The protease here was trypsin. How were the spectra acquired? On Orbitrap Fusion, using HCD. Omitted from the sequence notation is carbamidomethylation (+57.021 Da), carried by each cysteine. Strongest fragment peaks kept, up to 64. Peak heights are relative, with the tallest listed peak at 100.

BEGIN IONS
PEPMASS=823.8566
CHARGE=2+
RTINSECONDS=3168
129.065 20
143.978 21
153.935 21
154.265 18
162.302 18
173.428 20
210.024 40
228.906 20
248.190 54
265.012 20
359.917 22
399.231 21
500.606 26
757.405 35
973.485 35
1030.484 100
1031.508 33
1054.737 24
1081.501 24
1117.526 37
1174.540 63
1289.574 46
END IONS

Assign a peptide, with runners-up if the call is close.
GADNDGSGSESGYTTPK[+4.0251]
Estimated confidence: 99%
Other possibilities: none in contention

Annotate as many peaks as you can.
129.065 [b2]; 248.190 [y2]; 757.405 [y7]; 973.485 [y9]; 1030.484 [y10]; 1117.526 [y11]; 1174.540 [y12]; 1289.574 [y13]

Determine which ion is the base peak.
The ion y10 accounts for m/z 1030.484: the last 10 residues (GSESGYTTPK), charge 1+.